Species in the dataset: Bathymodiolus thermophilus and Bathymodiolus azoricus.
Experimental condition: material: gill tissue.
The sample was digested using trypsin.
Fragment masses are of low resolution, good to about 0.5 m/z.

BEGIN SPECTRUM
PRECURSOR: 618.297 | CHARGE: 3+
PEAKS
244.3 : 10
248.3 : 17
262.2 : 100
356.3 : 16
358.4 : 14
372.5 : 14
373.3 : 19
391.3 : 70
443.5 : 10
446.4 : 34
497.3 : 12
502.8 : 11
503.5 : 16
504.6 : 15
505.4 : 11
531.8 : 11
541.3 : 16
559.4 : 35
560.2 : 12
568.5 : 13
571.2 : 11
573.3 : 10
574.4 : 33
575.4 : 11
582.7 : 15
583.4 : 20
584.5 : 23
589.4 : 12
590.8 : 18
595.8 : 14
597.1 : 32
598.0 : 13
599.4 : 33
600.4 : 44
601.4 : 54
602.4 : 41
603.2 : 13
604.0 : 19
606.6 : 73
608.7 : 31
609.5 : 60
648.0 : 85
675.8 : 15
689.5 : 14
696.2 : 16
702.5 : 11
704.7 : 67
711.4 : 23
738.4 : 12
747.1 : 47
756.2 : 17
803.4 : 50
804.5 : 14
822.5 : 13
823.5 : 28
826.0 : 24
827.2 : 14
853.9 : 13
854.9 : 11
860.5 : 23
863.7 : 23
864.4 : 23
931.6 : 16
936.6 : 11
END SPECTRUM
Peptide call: MASGVITDM[+15.9949]AGNDAAAITK
Posterior probability: 99%
Share of listed intensity explained: 42% | Backbone bonds with an ion: 12 of 18 | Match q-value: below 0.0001 | Measured neutral mass: 1851.869 Da | Order taken from the database: M1-A2, S3-V5, T7-M9, G11-N12
Fragment annotation: 262.2 -> a3; 648.0 -> y13++; 704.7 -> y14++; 803.4 -> y8 or b17++; 747.1 -> b16++; 559.4 -> b6; 446.4 -> b5; 574.4 -> y6; 826.0 -> y17++; 860.5 -> y9; 711.4 -> b15++; 248.3 -> y2; 931.6 -> y10; 503.5 -> y5; 541.3 -> b6-H2O; 675.8 -> b14++; 582.7 -> b12++; 689.5 -> y7; 853.9 -> b18++; 497.3 -> b10++; 575.4 -> y6 13C